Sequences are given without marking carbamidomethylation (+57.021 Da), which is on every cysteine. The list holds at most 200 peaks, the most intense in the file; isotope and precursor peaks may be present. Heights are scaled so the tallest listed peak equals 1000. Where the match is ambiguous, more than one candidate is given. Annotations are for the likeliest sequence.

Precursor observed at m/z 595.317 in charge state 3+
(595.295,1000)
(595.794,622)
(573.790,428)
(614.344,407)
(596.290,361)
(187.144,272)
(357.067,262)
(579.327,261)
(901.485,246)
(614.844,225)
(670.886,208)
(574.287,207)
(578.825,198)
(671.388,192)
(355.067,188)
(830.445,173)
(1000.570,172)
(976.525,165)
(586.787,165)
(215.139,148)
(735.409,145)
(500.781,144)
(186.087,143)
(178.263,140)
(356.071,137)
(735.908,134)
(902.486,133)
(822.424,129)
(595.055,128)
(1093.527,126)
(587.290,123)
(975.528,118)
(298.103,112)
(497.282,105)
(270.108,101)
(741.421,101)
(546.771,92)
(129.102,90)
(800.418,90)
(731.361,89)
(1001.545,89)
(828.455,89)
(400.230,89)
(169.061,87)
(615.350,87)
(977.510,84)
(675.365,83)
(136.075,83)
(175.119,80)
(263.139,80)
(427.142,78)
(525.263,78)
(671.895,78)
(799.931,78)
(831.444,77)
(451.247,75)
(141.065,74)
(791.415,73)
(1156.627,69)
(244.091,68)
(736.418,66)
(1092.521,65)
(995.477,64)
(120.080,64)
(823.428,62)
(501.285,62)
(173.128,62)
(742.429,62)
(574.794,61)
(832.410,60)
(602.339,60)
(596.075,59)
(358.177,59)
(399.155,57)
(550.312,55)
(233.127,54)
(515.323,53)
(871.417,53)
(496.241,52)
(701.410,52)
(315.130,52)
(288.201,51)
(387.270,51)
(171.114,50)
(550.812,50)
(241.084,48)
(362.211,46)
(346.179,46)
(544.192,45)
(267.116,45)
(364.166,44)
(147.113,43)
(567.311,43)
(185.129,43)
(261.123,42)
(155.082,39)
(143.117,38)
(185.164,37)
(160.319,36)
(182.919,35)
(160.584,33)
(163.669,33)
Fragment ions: b2-NH3 = 169.061, y1 = 175.119, b2 = 186.087, b3-NH3 = 298.103, b3 = 315.130, y3 = 346.179, b4-NH3 = 427.142, y8^2 = 451.247, y9^2 = 500.781, y9^2 M+1 = 501.285, y10^2 = 550.312, y10^2 M+1 = 550.812, y11^2 = 578.825, y11^2 M+1 = 579.327, y5 = 602.339, y12^2 = 614.344, y12^2 M+1 = 614.844, y12^2 M+2 = 615.350, y13^2 = 670.886, y13^2 M+1 = 671.388, y13^2 M+2 = 671.895, y6 = 701.410, y14^2 = 735.409, y14^2 M+1 = 735.908, y15-NH3^2 = 791.415, y15^2 = 799.931, y7 = 830.445, y7 M+1 = 831.444, y8 = 901.485, y8 M+1 = 902.486
Likeliest peptide: ANEELAGVVAEVQKNGR (confidence 0.99)
Modifications: none
Formula: C74H126N24O27
Intensity explained: 32%
Cleavages seen: 13 of 16

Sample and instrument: This sample is of Mus musculus origin. Peptides were produced with trypsin as the protease. The spectra come from Orbitrap Fusion Lumos, and fragmentation was by HCD.